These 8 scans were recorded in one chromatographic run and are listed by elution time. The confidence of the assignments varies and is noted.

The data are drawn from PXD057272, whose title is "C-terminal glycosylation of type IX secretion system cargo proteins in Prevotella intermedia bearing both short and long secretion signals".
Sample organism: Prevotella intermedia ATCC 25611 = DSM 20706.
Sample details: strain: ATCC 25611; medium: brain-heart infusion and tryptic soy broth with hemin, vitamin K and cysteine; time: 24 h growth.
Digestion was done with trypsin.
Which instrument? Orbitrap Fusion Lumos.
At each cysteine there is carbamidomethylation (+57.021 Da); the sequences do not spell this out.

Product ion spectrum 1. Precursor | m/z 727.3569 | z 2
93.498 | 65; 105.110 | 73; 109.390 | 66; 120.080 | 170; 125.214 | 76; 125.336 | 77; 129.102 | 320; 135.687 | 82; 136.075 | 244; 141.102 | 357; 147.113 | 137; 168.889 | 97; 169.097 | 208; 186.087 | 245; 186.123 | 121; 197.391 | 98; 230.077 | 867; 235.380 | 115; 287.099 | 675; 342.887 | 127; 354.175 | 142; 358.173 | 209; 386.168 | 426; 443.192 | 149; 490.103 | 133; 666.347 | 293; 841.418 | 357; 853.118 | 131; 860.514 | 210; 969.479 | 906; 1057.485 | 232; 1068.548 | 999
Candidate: NDGVVGAYW[+3.9949]EIAR
Probability: 35%
Marked peaks:
  136.08 imm(Y)
  230.08 b2
  287.10 b3
  358.17 a4
  386.17 b4
  841.42 y6
  969.48 y8
  1068.55 y9

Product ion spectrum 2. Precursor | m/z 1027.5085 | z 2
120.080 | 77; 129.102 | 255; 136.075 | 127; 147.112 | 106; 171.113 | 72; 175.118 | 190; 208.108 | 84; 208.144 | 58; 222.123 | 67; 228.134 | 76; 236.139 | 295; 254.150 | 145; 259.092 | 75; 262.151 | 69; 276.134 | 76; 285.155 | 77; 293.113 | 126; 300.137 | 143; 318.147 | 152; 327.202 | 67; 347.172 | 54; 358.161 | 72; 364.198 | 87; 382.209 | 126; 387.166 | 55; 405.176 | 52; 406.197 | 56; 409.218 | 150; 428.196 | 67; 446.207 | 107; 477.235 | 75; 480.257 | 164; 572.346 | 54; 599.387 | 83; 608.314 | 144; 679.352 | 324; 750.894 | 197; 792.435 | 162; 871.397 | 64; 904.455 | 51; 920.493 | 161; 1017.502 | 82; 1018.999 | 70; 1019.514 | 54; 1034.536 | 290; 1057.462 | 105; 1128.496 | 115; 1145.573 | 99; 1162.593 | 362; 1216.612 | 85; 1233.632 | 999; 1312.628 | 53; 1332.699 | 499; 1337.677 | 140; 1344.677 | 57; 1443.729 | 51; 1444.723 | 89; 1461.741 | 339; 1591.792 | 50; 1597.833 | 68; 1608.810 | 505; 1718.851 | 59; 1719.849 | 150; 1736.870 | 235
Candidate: [+42.0106]-M[+15.9949]KQFEVAQNQLAQAFSR
Probability: 45%
Other possibilities: M[+15.9949]K[+42.0106]QFEVAQNQLAQAFSR (prob. 45%)
Marked peaks (first sequence):
  120.08 imm(F)
  171.11 internal VA
  175.12 y1
  254.15 b2-CH4SO
  262.15 y2
  276.13 internal QF
  300.14 b2-H2O
  318.15 b2
  347.17 internal QAF
  382.21 b3-CH4SO
  387.17 internal QFE-H2O
  405.18 internal QFE
  409.22 y3
  428.20 b3-H2O
  446.21 b3
  480.26 y4
  608.31 y5
  679.35 y6
  792.44 y7
  920.49 y8
  1017.50 y9-NH3
  1019.00 precursor-NH3^2
  1034.54 y9
  1145.57 y10-NH3
  1162.59 y10
  1216.61 y11-NH3
  1233.63 y11
  1332.70 y12
  1443.73 y13-H2O
  1444.72 y13-NH3
  1461.74 y13
  1591.79 y14-NH3
  1608.81 y14
  1718.85 y15-H2O
  1719.85 y15-NH3
  1736.87 y15

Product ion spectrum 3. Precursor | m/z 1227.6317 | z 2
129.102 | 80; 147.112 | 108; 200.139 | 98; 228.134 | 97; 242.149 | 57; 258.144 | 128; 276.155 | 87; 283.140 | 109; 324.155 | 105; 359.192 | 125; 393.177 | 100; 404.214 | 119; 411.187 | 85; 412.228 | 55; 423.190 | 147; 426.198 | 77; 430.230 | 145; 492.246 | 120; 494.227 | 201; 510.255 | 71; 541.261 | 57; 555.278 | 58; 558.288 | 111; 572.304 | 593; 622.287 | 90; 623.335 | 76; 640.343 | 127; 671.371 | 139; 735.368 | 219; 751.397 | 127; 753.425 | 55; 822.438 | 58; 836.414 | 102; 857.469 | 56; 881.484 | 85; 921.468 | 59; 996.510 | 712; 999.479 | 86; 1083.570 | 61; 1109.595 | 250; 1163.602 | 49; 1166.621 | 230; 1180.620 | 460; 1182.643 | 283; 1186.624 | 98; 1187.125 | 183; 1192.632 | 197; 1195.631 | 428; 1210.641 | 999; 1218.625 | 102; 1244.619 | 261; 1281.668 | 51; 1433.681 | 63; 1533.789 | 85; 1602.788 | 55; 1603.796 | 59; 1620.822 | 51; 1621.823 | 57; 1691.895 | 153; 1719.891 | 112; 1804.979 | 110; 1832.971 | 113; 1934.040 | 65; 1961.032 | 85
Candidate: none found

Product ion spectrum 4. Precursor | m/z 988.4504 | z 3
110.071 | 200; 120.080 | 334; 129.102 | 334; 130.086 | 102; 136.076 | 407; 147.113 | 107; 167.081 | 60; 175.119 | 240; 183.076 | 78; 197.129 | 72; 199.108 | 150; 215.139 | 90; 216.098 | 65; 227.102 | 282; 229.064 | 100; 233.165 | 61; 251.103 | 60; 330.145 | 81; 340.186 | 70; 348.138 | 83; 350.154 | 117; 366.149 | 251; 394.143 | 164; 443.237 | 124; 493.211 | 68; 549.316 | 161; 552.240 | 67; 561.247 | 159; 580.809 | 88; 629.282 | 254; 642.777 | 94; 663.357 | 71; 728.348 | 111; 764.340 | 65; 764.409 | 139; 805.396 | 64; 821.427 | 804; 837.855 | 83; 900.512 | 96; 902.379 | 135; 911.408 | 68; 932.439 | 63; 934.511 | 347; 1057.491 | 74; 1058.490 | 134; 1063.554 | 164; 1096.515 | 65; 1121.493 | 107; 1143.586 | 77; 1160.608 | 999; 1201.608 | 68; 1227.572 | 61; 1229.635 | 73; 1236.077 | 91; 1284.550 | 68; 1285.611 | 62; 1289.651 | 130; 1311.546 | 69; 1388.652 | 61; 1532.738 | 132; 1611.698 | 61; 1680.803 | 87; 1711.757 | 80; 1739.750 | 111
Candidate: [+42.0106]-M[+15.9949]GFVGYRHDYFGGEEPEIGTNGFGLR
Probability: 85%
Calculated monoisotopic mass: 2962.3344 Da
Marked peaks:
  110.07 imm(H)
  120.08 imm(F)
  136.08 imm(Y)
  175.12 y1
  183.08 b2-CH4SO
  199.11 internal EP-CO
  216.10 internal TN
  227.10 internal EP
  229.06 b2-H2O
  330.15 b3-CH4SO
  340.19 internal PEI
  366.15 a3
  394.14 b3
  493.21 b4
  549.32 y5
  552.24 b9-H2O^2
  561.25 b9^2
  580.81 y11^2
  642.78 b10^2
  663.36 y6
  764.41 y7
  805.40 b7-CH4SO
  821.43 y8
  837.86 b14^2
  902.38 b15^2
  934.51 y9
  1057.49 b9-CH4SO
  1063.55 y10
  1121.49 b9
  1143.59 y11-NH3
  1160.61 y11
  1227.57 y22-NH3^2
  1236.08 y22^2
  1284.55 b10
  1285.61 y23^2
  1289.65 y12
  1532.74 y15
  1739.75 b15-CH4SO

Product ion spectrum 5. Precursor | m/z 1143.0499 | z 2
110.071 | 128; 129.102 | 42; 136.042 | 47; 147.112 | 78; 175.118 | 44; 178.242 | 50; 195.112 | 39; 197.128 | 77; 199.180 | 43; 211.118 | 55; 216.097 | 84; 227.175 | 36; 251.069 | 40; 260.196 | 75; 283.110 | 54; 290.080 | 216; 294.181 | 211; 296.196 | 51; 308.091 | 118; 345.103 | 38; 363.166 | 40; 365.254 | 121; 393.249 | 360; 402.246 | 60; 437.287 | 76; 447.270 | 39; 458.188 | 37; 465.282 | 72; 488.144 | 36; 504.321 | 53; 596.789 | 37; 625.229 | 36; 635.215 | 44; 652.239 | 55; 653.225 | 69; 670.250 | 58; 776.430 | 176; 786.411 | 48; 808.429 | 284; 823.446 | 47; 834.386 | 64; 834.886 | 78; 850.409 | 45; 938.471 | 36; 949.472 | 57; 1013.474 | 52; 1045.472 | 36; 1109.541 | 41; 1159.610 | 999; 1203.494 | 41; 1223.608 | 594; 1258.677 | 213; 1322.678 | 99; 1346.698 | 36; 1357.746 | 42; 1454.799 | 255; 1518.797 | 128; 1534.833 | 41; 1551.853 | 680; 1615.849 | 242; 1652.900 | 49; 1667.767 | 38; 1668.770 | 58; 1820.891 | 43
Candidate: GSM[+31.9898]FNTPPVVPIYTAM[+15.9949]ENLR
Probability: 40%
Marked peaks:
  175.12 y1
  290.08 b3-H2O
  294.18 internal PPV
  296.20 internal PVV
  308.09 b3
  363.17 internal FNT
  393.25 internal PPVV
  402.25 y3
  652.24 b6-H2O
  653.23 b6-NH3
  670.25 b6
  776.43 y14-CH4SO^2
  786.41 y7-CH4SO
  808.43 y14^2
  850.41 y7
  949.47 y8-CH4SO
  1013.47 y8
  1045.47 b10-NH3
  1159.61 y10-CH4SO
  1223.61 y10
  1258.68 y11-CH4SO
  1322.68 y11
  1357.75 y12-CH4SO
  1454.80 y13-CH4SO
  1518.80 y13
  1551.85 y14-CH4SO
  1615.85 y14
  1652.90 y15-CH4SO

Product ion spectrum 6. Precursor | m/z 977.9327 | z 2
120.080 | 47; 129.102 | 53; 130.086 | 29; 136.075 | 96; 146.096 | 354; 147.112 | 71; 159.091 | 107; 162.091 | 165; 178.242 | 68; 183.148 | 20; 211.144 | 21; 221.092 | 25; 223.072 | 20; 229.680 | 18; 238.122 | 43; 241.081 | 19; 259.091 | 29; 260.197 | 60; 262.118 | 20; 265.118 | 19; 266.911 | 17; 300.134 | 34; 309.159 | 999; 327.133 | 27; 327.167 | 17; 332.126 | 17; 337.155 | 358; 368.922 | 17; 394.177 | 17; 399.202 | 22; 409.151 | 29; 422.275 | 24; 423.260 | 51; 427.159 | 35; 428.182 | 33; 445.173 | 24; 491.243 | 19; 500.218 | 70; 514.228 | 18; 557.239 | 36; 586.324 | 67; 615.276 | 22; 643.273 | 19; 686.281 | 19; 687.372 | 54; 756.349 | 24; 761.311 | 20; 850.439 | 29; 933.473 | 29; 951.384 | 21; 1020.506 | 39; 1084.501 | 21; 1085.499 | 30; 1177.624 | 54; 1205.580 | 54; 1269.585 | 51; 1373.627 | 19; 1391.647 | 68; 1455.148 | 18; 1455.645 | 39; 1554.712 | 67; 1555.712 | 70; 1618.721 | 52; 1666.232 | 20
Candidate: [+26.0157]-YFYGEGQSM[+15.9949]YTYYLK
Probability: 85%
Calculated monoisotopic mass: 1953.8495 Da
Marked peaks:
  120.08 imm(F)
  129.10 y1-H2O
  130.09 y1-NH3
  136.08 imm(Y)
  147.11 y1
  162.09 a1
  221.09 internal YG
  260.20 y2
  265.12 internal YT
  309.16 a2
  327.13 internal YY
  337.16 b2
  423.26 y3
  428.18 internal YTY
  500.22 b3
  557.24 b4
  586.32 y4
  686.28 b5
  687.37 y5
  850.44 y6
  933.47 y7-CH4SO
  1020.51 y8-CH4SO
  1084.50 y8
  1205.58 y10-CH4SO
  1269.59 y10
  1391.65 y12-CH4SO
  1455.65 y12
  1554.71 y13-CH4SO
  1555.71 y13-CH4SO+i
  1618.72 y13

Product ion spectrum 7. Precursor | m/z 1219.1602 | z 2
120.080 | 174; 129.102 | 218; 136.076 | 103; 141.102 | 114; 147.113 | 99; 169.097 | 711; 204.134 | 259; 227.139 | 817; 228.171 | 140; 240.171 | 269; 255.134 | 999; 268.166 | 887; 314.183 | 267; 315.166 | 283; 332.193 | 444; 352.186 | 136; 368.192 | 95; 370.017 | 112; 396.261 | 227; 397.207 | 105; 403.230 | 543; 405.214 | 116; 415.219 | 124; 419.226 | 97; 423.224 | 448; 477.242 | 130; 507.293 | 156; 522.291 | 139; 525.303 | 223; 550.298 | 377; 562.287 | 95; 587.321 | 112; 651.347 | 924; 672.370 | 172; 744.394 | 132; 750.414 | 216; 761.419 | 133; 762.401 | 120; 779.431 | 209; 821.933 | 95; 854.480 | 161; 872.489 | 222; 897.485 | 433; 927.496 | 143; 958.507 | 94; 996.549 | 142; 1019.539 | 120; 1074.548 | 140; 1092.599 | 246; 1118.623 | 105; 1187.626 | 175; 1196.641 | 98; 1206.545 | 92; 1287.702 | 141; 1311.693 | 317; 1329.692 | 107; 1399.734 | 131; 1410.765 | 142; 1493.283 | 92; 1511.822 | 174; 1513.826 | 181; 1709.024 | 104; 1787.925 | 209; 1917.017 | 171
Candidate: [+26.0157]-EVPAVKEFTVSDLVFVTFAQGK
Probability: 90%
Calculated monoisotopic mass: 2436.2941 Da
Marked peaks:
  120.08 imm(F)
  129.10 y1-H2O
  141.10 internal PA-CO
  147.11 y1
  169.10 internal PA
  204.13 y2
  227.14 a2
  228.17 internal VK
  255.13 b2
  268.17 internal VPA
  314.18 y3-H2O
  315.17 y3-NH3
  332.19 y3
  352.19 b3
  396.26 internal PAVK
  403.23 y4
  405.21 b4-H2O
  415.22 internal VSDL
  419.23 internal VTFA
  423.22 b4
  522.29 b5
  525.30 internal PAVKE
  550.30 y5
  651.35 y6
  672.37 internal PAVKEF
  750.41 y7
  761.42 b7-H2O
  762.40 b7-NH3
  779.43 b7
  897.49 y8
  958.51 y17^2
  996.55 y9
  1092.60 y10-NH3
  1311.69 y12
  1410.77 y13
  1511.82 y14
  1787.93 y16

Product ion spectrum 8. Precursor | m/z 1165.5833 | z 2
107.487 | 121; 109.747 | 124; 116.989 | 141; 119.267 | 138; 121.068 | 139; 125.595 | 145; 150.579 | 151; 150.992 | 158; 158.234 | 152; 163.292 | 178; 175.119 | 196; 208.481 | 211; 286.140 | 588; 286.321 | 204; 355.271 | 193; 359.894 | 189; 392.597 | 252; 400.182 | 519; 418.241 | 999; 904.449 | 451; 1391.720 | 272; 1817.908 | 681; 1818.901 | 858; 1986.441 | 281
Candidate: DGLNIPDDVVQFIAQTAN[+0.9840]GSVR
Probability: 90%
Calculated monoisotopic mass: 2329.1550 Da
Marked peaks:
  175.12 y1
  286.14 b3
  400.18 b4
  418.24 y4
  904.45 y9
  1391.72 y13
  1817.91 y17
  1818.90 y17+i